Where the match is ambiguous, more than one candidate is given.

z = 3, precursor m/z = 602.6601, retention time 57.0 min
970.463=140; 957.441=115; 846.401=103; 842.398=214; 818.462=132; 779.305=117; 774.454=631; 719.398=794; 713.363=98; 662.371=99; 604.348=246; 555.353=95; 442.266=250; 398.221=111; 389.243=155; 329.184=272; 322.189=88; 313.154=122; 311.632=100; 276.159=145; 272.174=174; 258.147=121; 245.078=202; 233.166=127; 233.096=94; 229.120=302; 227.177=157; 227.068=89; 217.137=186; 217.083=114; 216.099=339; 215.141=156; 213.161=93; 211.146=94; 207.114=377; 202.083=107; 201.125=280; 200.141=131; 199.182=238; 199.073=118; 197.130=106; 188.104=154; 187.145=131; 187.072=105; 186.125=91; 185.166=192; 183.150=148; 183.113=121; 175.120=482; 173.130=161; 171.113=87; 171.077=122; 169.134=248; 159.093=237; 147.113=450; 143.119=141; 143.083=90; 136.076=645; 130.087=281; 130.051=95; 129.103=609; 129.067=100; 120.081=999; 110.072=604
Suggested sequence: NTLIIMTSNVGSSVIEK
Reliability: 0.50
Close rivals: NTLLIMTSNVGSSVIEK - 0.50
The I/L forms fit the peaks equally well.
Ions assigned (best match): 147.113 (y1 +K), 276.159 (y2 +E), 389.243 (y3 +I), 662.371 (y6 +SSV), 719.398 (y7 +G), 818.462 (y8 +V), 216.099 (b2 +NT), 329.184 (b3 +L), 442.266 (b4 +I), 555.353 (b5 +I), 129.103 (y1-H2O), 130.087 (y1-NH3), 258.147 (y2-H2O), 199.073 (b2-NH3), 188.104 (a2)

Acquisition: Peptides were produced with trypsin as the protease. Ion dissociation was performed by HCD.